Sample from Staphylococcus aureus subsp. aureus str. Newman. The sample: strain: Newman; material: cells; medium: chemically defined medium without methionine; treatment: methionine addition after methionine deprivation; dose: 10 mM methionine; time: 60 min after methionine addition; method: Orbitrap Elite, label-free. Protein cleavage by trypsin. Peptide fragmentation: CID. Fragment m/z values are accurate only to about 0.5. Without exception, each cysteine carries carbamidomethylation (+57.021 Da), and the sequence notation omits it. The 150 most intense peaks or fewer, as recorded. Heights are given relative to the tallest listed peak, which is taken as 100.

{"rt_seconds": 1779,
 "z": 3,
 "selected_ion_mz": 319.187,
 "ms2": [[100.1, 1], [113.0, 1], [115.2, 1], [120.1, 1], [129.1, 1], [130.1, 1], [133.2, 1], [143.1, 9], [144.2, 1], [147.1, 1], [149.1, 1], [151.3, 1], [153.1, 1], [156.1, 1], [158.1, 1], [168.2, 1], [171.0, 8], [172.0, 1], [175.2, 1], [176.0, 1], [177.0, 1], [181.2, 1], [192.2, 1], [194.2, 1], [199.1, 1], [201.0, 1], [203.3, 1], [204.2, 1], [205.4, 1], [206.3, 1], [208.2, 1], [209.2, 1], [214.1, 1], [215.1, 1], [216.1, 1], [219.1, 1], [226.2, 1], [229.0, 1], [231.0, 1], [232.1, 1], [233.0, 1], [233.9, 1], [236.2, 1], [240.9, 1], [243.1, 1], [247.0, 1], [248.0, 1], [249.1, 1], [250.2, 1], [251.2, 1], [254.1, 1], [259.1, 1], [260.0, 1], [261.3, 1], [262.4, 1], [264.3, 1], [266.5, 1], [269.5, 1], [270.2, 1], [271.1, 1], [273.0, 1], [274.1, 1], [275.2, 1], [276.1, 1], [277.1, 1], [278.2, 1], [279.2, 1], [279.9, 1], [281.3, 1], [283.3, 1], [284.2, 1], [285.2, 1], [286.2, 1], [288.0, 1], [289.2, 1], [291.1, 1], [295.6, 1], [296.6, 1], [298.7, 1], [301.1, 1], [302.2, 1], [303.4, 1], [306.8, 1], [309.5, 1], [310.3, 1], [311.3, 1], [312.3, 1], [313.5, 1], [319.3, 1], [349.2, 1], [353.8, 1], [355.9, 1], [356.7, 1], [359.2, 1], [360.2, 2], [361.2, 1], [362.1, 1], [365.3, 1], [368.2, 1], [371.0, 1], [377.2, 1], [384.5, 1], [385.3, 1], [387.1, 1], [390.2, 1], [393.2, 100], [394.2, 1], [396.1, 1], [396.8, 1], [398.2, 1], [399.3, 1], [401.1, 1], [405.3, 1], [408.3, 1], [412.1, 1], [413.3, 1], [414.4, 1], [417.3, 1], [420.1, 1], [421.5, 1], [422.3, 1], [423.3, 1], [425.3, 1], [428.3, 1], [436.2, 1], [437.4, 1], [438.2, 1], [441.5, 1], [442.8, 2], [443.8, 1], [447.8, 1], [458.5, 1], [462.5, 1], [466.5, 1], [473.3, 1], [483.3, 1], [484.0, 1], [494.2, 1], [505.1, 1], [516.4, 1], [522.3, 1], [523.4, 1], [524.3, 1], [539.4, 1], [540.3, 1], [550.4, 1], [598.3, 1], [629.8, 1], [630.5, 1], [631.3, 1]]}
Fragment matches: 393.2 = y6 2+; 442.8 = y7 2+ +V; 171.0 = b2 +AV; 143.1 = a2
Top hit: AVFVNIRH
Estimated confidence: 0.90
Other possibilities: none close
Modified residues: none
Theoretical neutral mass: 954.5399 Da
Share of listed intensity explained: 77%
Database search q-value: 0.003
From protein: Uncharacterized protein (NWMN_0947, A0A0H3K7Y9)
Location: 383-390
Organism: Staphylococcus aureus
Precursor neutral mass: 954.539 Da
Order not shown by the fragments: F3-H8